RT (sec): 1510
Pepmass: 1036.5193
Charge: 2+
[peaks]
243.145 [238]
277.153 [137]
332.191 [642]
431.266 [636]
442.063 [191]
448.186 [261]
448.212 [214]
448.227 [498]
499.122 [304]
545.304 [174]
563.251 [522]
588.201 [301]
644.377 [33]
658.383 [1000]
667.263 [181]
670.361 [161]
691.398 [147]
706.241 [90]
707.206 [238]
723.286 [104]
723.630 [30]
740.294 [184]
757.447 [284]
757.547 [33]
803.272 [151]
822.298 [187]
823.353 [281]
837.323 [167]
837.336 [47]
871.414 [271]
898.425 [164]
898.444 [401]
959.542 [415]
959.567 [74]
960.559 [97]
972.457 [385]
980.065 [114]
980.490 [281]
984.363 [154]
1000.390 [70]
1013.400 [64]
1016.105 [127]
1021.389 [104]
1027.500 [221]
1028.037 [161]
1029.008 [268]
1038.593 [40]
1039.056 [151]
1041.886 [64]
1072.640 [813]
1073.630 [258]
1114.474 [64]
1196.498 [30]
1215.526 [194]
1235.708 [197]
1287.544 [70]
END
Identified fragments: 332.191 (y3) | 431.266 (y4) | 545.304 (y5) | 658.383 (y6) | 757.447 (y7) | 959.542 (y9) | 1072.640 (y10) | 1235.708 (y11) | 898.444 (y16++) | 277.153 (b2) | 448.212 (b4) | 563.251 (b5) | 723.286 (b6) | 837.323 (b7) | 1000.390 (b8) | 243.145 (y2-H2O) | 706.241 (b6-NH3) | 1196.498 (b10-H2O) | 1027.500 (parent-H2O++)
Call: IYGNDC[Carbamidomethyl]NYLTTVLNVANK - 99%
PTMs: carbamidomethylation on C6
Formula: C90H142N24O30S
Explained intensity: 50%
Precursor neutral mass: 2071.024 Da

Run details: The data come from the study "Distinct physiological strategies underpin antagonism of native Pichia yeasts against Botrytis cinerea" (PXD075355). The study's record names Pichia kudriavzevii and Pichia kluyveri. The sample: material: cells from culture; treatment: mono-culture. Digested with trypsin. Instrument | timsTOF Pro.